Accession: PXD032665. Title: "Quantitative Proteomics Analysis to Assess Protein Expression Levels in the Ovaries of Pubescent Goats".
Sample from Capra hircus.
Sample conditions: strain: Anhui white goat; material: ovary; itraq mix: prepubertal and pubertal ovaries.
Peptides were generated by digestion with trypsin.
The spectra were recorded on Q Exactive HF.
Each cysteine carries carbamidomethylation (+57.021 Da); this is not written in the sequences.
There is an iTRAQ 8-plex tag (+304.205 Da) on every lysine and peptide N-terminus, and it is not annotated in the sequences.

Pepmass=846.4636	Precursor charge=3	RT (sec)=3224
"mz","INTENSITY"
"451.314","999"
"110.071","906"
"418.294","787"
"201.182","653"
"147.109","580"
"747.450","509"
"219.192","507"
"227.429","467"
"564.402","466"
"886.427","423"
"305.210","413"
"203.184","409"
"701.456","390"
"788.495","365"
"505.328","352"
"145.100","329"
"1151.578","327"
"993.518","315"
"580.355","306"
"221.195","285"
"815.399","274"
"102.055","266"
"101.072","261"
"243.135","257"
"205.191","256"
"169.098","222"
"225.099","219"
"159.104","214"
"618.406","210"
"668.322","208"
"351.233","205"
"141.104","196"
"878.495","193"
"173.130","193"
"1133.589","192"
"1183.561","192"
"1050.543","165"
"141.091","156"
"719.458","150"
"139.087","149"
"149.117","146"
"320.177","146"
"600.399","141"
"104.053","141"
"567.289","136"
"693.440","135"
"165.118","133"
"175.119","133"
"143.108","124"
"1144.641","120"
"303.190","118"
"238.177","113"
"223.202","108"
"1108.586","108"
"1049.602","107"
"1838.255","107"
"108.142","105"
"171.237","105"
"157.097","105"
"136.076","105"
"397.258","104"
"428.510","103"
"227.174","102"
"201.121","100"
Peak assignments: 451.31 = y1; 564.40 = y2; 701.46 = y3; 351.23 = y3^2+; 788.50 = y4; 1144.64 = y7; 418.29 = b1; 505.33 = b2; 618.41 = b3; 747.45 = b4; 878.50 = b5; 993.52 = b6; 1050.54 = b7; 1151.58 = b8; 600.40 = b3-H2O; 1133.59 = b8-H2O; 719.46 = a4; 201.12 = internal SI; 101.07 = immonium Q; 102.06 = immonium E; 104.05 = immonium M; 110.07 = immonium H; 305.21 = intact tag
Top candidate: ISIEMN[+0.9840]GTLEDQLSHLK
How sure: high, 99%
Modifications: deamidation on N6
Formula: C96[13C]14H185N27[15N]2O36S
Theoretical neutral mass: 2536.3668 Da
Precursor error: +0.8 ppm
Share of listed intensity explained: 47%
Observed mass: 2536.369 Da
Residues whose order the peaks leave open: L9-E10, D11-L13